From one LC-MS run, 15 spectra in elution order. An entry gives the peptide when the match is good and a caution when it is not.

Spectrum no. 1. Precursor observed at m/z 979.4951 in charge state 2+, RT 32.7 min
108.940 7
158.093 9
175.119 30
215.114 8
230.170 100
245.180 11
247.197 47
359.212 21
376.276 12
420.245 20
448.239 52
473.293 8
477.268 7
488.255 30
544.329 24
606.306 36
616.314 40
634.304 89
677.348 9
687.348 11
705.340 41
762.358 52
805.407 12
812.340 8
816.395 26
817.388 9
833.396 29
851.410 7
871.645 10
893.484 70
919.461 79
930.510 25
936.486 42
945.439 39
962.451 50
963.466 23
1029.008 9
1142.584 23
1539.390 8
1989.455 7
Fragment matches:
m/z 376.276: y1 +K(tmt)
m/z 473.293: y2 +D(-h2o)
m/z 544.329: y3 +A
m/z 930.510: y7
m/z 1142.584: y9 +PD
m/z 359.212: b1 +(tmt)-E
m/z 488.255: b2 +E
m/z 616.314: b3 +Q
m/z 687.348: b4 +A
m/z 816.395: b5 +E
m/z 230.170: intact tag
Assignment: (tmt)-EEQAEPDGTEVAD(-h2o)K(tmt) 90%
Order taken from the database: P6-D7, G8-V11

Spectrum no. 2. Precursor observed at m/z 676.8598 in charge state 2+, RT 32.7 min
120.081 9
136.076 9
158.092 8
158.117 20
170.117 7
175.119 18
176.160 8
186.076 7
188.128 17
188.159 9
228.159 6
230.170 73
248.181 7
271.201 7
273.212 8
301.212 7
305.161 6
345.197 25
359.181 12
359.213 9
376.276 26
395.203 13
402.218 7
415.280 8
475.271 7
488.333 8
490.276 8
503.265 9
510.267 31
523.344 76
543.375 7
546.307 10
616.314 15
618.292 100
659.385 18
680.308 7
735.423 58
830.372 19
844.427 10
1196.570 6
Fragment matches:
m/z 376.276: y1 +K(tmt)
m/z 523.344: y2 +F
m/z 735.423: y4 +PD
m/z 345.197: b1 +(tmt)-N(deam)
m/z 402.218: b2 +G
m/z 503.265: b3 +T
m/z 618.292: b4 +D
m/z 830.372: b6 +PD
m/z 359.213: y4-H2O 2+
m/z 475.271: a3
m/z 120.081: F immonium
m/z 230.170: intact tag
Assignment: (tmt)-N(deam)GTDPDFK(tmt) 99%
Order taken from the database: P5-D6

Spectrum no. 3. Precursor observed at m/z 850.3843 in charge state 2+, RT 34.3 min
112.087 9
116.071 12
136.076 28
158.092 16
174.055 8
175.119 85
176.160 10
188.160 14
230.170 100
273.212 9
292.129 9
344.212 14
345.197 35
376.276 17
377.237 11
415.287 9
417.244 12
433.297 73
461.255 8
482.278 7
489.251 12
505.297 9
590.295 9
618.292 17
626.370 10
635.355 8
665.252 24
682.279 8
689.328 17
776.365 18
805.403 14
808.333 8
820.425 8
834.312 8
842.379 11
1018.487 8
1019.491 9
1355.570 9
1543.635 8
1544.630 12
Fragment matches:
m/z 175.119: y1 +R
m/z 682.279: y5
m/z 1355.570: y12
m/z 345.197: b1 +(tmt)-D
m/z 489.251: b3 +GS
m/z 618.292: b4 +E
m/z 689.328: b5 +A
m/z 776.365: b6 +S
m/z 1018.487: b8 +LE
m/z 158.092: y1-NH3
m/z 665.252: y5-NH3
m/z 461.255: a3
m/z 590.295: a4
m/z 112.087: R-NH3 immonium
m/z 230.170: intact tag
m/z 1019.491: b8 13C
Assignment: (tmt)-DGSEASLEW(diox)SSDR 85%
Order taken from the database: G2-S3, L7-E8, W9-D12

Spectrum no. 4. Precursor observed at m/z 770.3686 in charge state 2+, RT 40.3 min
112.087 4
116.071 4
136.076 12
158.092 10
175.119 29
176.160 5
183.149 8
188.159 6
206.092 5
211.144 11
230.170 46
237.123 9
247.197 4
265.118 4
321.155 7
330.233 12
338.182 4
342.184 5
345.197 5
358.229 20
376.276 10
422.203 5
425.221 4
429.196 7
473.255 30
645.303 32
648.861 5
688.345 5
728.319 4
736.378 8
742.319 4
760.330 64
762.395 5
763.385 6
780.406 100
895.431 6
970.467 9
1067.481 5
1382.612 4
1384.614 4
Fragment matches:
m/z 175.119: y1 +R
m/z 338.182: y2 +Y
m/z 342.184: y5 2+ +LMT
m/z 780.406: y6 +P
m/z 895.431: y7 +D
m/z 1067.481: y9 +GD
m/z 358.229: b1 +(tmt)-Q
m/z 473.255: b2 +N(deam)
m/z 645.303: b4 +GD
m/z 760.330: b5 +D
m/z 970.467: b7 +PL
m/z 158.092: y1-NH3
m/z 321.155: y2-NH3
m/z 422.203: y3-NH3
m/z 762.395: y6-H2O
m/z 763.385: y6-NH3
m/z 742.319: b5-H2O
m/z 330.233: a1
m/z 183.149: internal PL-CO
m/z 211.144: internal PL
m/z 237.123: internal TY-CO
m/z 265.118: internal TY
m/z 112.087: R-NH3 immonium
m/z 136.076: Y immonium
m/z 230.170: intact tag
Assignment: (tmt)-QN(deam)GDDPLMTYR 99%
Order taken from the database: G3-D4, M8-T9

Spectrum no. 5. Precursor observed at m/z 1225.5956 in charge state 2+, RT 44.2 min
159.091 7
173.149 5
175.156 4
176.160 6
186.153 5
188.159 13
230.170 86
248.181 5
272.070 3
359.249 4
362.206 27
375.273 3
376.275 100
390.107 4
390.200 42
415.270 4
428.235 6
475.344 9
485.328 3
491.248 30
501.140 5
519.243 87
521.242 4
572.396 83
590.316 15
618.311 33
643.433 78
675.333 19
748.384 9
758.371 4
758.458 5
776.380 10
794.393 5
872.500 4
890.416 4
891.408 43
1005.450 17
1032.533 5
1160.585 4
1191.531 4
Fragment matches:
m/z 376.275: y1 +K(tmt)
m/z 475.344: y2 +V
m/z 572.396: y3 +P
m/z 643.433: y4 +A
m/z 758.458: y5 +D
m/z 872.500: y6 +N
m/z 1032.533: y7 +C(cam)
m/z 1160.585: y8 +Q
m/z 390.200: b1 +(tmt)-C(cam)
m/z 519.243: b2 +E
m/z 618.311: b3 +V
m/z 675.333: b4 +G
m/z 776.380: b5 +T
m/z 891.408: b6 +N(deam)
m/z 1005.450: b7 +N
m/z 1191.531: b8 +W
m/z 359.249: y1-NH3
m/z 758.371: b5-H2O
m/z 362.206: a1
m/z 491.248: a2
m/z 590.316: a3
m/z 748.384: a5
m/z 390.107: internal C(cam)ND
m/z 159.091: W immonium
m/z 230.170: intact tag
Assignment: (tmt)-C(cam)EVGTN(deam)NWVQC(cam)NDAPVK(tmt) 90%; or (tmt)-C(cam)EVGTNN(deam)WVQC(cam)NDAPVK(tmt) 10%
Order taken from the database: none

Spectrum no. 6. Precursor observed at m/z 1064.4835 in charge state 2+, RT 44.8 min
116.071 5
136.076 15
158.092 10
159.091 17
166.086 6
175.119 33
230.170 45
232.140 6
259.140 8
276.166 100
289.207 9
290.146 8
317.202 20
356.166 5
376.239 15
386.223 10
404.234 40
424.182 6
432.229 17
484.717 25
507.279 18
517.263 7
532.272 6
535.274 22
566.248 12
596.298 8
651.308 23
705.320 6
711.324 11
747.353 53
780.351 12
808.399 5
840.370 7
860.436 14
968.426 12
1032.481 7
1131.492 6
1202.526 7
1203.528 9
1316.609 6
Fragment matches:
m/z 175.119: y1 +R
m/z 276.166: y2 +T
m/z 651.308: y5 +PYD
m/z 780.351: y6 +E
m/z 317.202: b1 +(tmt)-S
m/z 404.234: b2 +S
m/z 535.274: b3 +M
m/z 747.353: b5 +PD
m/z 860.436: b6 +L
m/z 158.092: y1-NH3
m/z 259.140: y2-NH3
m/z 386.223: b2-H2O
m/z 517.263: b3-H2O
m/z 289.207: a1
m/z 376.239: a2
m/z 507.279: a3
m/z 136.076: Y immonium
m/z 230.170: intact tag
Assignment: (tmt)-SSMPDLP(ox)GAMDEPYDTR picked at isotope +1 60%; or (tmt)-SSMPDLPGAM(ox)DEPYDTR picked at isotope +1 35%

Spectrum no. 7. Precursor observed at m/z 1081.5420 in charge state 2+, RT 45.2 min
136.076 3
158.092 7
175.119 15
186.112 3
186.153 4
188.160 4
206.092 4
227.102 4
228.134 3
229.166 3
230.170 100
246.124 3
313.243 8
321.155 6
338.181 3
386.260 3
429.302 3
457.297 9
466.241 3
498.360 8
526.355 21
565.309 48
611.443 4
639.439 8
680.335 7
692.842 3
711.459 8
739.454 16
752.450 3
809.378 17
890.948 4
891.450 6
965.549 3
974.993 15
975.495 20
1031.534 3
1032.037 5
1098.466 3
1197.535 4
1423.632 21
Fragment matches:
m/z 175.119: y1 +R
m/z 338.181: y2 +Y
m/z 466.241: y3 +Q
m/z 565.309: y4 +V
m/z 680.335: y5 +D
m/z 809.378: y6 +E
m/z 1098.466: y9 +SSD
m/z 1197.535: y10 +V
m/z 1423.632: y12 +PE
m/z 739.454: b4
m/z 965.549: b6 +PE
m/z 158.092: y1-NH3
m/z 321.155: y2-NH3
m/z 711.459: a4
m/z 136.076: Y immonium
m/z 230.170: intact tag
Assignment: (tmt)-LPAK(succ)PEVSSDEDVQYR 85%
Order taken from the database: L1-K4, P5-E6, S8-D10

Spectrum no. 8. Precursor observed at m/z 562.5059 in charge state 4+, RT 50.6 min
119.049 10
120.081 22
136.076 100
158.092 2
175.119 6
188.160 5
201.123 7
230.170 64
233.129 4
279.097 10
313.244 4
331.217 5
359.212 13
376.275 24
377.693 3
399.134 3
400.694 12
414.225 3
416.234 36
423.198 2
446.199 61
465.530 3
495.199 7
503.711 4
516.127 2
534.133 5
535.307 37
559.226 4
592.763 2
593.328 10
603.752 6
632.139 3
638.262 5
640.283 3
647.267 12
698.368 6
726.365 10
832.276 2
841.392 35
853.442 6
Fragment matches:
m/z 376.275: y1 +K(tmt)
m/z 593.328: y3 +GC(cam)
m/z 853.442: y5 +PY
m/z 503.711: y6 2+ +D(ca)
m/z 603.752: y8 2+ +AE
m/z 647.267: y9 2+ +S
m/z 359.212: b1 +(tmt)-E
m/z 416.234: b2 +G
m/z 726.365: b4 +FY
m/z 841.392: b5 +D
m/z 495.199: y6-NH3 2+
m/z 559.226: y7-H2O 2+
m/z 638.262: y9-H2O 2+
m/z 331.217: a1
m/z 535.307: a3
m/z 698.368: a4
m/z 201.123: internal LS
m/z 279.097: internal YD
m/z 120.081: F immonium
m/z 136.076: Y immonium
m/z 230.170: intact tag
Assignment: (tmt)-EGFYDLSAEDPYGC(cam)K(tmt) with a calcium ion in place of two protons (+37.947 Da) (unlocalised) 90%

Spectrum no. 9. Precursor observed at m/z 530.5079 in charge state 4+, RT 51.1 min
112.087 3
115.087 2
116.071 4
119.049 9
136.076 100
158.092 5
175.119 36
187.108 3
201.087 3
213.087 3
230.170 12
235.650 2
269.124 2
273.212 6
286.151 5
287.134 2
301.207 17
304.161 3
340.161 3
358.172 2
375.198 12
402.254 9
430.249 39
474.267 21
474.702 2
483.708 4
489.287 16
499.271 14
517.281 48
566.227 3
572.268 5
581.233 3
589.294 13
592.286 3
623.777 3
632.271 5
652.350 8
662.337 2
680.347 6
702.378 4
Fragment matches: no assignments
Assignment: no reliable match

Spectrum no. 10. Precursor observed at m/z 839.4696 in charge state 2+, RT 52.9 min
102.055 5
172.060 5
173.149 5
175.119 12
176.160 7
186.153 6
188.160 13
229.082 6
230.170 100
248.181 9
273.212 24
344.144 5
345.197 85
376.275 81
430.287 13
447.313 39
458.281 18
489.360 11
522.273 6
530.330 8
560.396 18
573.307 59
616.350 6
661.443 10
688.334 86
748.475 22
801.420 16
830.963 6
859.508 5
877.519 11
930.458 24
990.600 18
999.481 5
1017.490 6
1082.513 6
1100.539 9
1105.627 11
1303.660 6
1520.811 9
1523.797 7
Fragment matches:
m/z 376.275: y1 +K(tmt)
m/z 447.313: y2 +A
m/z 560.396: y3 +L
m/z 661.443: y4 +T
m/z 748.475: y5 +S
m/z 877.519: y6 +E
m/z 990.600: y7 +L
m/z 1105.627: y8 +D
m/z 345.197: b1 +(tmt)-D
m/z 458.281: b2 +I
m/z 573.307: b3 +D
m/z 688.334: b4 +D
m/z 801.420: b5 +L
m/z 930.458: b6 +E
m/z 1017.490: b7 +S
m/z 859.508: y6-H2O
m/z 999.481: b7-H2O
m/z 1100.539: b8-H2O
m/z 430.287: a2
m/z 830.963: precursor-NH3 2+
m/z 344.144: internal IDD
m/z 102.055: E immonium
m/z 230.170: intact tag
Assignment: (tmt)-DIDDLESTLAK(tmt) 75%

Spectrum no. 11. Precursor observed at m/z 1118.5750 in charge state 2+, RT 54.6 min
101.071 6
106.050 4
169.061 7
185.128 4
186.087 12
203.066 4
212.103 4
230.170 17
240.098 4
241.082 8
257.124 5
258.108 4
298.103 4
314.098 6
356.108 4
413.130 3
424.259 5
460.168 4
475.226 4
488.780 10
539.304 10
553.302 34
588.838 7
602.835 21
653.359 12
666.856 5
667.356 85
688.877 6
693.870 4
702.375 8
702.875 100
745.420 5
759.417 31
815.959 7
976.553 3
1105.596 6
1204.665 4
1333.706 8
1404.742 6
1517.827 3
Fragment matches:
m/z 106.050: y1 +S
m/z 976.553: b4
m/z 1105.596: b5 +E
m/z 1204.665: b6 +V
m/z 1333.706: b7 +E
m/z 1404.742: b8 +A
m/z 702.875: b8 2+
m/z 1517.827: b9 +L
m/z 759.417: b9 2+
m/z 815.959: b10 2+ +L
m/z 203.066: y2-H2O
m/z 460.168: y4-H2O
m/z 693.870: b8-H2O 2+
m/z 257.124: internal AGQ
m/z 101.071: Q immonium
m/z 230.170: intact tag
Assignment: (tmt)-MK(tmt)EEEVEALLAGQEDS 99%
Peptide ends: one end was not made by the enzyme
Order taken from the database: M1-E4, A11-D15

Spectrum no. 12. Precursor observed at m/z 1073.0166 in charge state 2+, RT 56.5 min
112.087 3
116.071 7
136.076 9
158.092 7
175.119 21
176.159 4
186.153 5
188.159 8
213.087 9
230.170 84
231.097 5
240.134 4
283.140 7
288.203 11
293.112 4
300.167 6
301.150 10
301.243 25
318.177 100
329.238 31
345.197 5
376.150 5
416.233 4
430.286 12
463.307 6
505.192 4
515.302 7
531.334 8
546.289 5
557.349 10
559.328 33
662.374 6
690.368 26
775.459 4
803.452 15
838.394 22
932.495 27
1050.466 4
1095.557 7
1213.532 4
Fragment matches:
m/z 175.119: y1 +R
m/z 318.177: y2 +E(me)
m/z 546.289: y4 +LD
m/z 838.394: y6 +YE
m/z 1050.466: y8 +PD
m/z 1213.532: y9 +Y
m/z 329.238: b1 +(tmt)-V
m/z 430.286: b2 +T
m/z 559.328: b3 +E
m/z 690.368: b4 +M
m/z 803.452: b5 +L
m/z 932.495: b6 +E
m/z 1095.557: b7 +Y
m/z 158.092: y1-NH3
m/z 300.167: y2-H2O
m/z 301.150: y2-NH3
m/z 301.243: a1
m/z 531.334: a3
m/z 662.374: a4
m/z 775.459: a5
m/z 213.087: internal PD
m/z 231.097: internal TE
m/z 293.112: internal EY
m/z 376.150: internal YPD
m/z 505.192: internal EYPD
m/z 112.087: R-NH3 immonium
m/z 136.076: Y immonium
m/z 230.170: intact tag
Assignment: (tmt)-VTEMLEYPDYELDE(me)R 90%
Order taken from the database: P8-D9, Y10-E11, L12-D13

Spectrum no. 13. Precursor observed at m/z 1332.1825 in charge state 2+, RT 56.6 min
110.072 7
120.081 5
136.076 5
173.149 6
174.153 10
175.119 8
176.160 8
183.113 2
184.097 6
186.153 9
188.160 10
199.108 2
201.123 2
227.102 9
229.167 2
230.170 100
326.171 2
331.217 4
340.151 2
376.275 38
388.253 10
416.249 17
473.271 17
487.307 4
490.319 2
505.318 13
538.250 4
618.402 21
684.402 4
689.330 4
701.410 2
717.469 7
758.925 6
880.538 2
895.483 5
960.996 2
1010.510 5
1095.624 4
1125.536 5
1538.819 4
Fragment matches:
m/z 376.275: y1 +K(tmt)
m/z 505.318: y2 +E
m/z 618.402: y3 +L
m/z 717.469: y4 +V
m/z 880.538: y5 +Y
m/z 1095.624: y7 +TN
m/z 1538.819: y12
m/z 416.249: b1 +(tmt)-W
m/z 473.271: b2 +G
m/z 895.483: b5 +PPK(succ)
m/z 1010.510: b6 +D
m/z 1125.536: b7 +D
m/z 487.307: y2-H2O
m/z 388.253: a1
m/z 326.171: internal PK(succ)
m/z 538.250: internal PPK(succ)D
m/z 136.076: Y immonium
m/z 230.170: intact tag
Assignment: (tmt)-WGPPK(succ)DDGGSEITNYVLEK(tmt) 90%
Order taken from the database: P3-K5, G8-I12, T13-N14

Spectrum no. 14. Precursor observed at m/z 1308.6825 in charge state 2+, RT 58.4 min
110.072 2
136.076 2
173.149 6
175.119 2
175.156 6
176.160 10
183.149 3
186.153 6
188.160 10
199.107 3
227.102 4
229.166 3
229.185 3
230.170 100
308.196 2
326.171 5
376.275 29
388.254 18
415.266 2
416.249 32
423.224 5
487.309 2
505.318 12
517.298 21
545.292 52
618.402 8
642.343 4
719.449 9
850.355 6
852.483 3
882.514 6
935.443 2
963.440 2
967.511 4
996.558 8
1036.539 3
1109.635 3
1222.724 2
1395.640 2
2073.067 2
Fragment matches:
m/z 376.275: y1 +K(tmt)
m/z 505.318: y2 +E
m/z 618.402: y3 +L
m/z 719.449: y4 +T
m/z 882.514: y5 +Y
m/z 996.558: y6 +N
m/z 1109.635: y7 +I
m/z 1222.724: y8 +I
m/z 1036.539: y17 2+
m/z 416.249: b1 +(tmt)-W
m/z 545.292: b2 +E
m/z 642.343: b3 +P
m/z 852.483: b5 +PL
m/z 967.511: b6 +D
m/z 487.309: y2-H2O
m/z 388.254: a1
m/z 517.298: a2
m/z 199.107: internal EP-CO
m/z 227.102: internal EP
m/z 308.196: internal PPL
m/z 326.171: internal PLD
m/z 423.224: internal PPLD
m/z 136.076: Y immonium
m/z 230.170: intact tag
Assignment: (tmt)-WEPPLDD(-h2o)GGSEIINYTLEK(tmt) 55%; or (tmt)-WEPPLDDGGS(-h2o)EIINYTLEK(tmt) 20%; or (tmt)-WEPPLDDGGSE(-h2o)IINYTLEK(tmt) 10%

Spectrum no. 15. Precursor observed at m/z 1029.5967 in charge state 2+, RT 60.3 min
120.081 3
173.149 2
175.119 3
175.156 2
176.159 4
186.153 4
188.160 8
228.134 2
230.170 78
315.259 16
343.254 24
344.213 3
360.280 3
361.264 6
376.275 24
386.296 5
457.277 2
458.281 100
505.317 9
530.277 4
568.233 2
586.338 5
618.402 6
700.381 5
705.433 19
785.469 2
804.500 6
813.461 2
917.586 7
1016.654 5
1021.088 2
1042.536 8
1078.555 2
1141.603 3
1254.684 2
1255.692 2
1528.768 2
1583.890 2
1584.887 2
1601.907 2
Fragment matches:
m/z 376.275: y1 +K(tmt)
m/z 505.317: y2 +E
m/z 618.402: y3 +L
m/z 705.433: y4 +S
m/z 804.500: y5 +V
m/z 917.586: y6 +L
m/z 1016.654: y7 +V
m/z 343.254: b1 +(tmt)-L
m/z 458.281: b2 +N(deam)
m/z 586.338: b3 +Q
m/z 700.381: b4 +N
m/z 813.461: b5 +L
m/z 1042.536: b7 +ND
m/z 1141.603: b8 +V
m/z 1254.684: b9 +L
m/z 1583.890: y12-NH3
m/z 315.259: a1
m/z 785.469: a5
m/z 1021.088: precursor-NH3 2+
m/z 228.134: internal NL
m/z 230.170: intact tag
m/z 1255.692: b9 13C
m/z 1584.887: y12-NH3 13C
Assignment: (tmt)-LN(deam)QNLNDVLVSLEK(tmt) 98%
Order taken from the database: N6-D7

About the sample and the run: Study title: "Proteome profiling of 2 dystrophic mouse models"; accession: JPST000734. Biological source: Mus musculus. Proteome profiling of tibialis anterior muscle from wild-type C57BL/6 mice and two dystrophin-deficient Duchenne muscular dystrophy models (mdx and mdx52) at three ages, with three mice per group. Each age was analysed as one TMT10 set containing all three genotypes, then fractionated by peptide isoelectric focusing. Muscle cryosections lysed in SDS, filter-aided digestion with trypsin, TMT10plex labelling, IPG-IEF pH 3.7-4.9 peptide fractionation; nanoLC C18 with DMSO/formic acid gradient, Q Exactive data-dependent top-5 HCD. Sample conditions: strain: C57BL/6 background; material: tibialis anterior muscle; health: mixed: healthy and Duchenne muscular dystrophy models; time: 16 weeks of age; multiplexed genotypes: wild type, mdx, mdx52 (3 mice each); fraction: IEF fraction 07. Digestion of the proteins employed trypsin. Fragmentation: HCD; instrument: Q Exactive.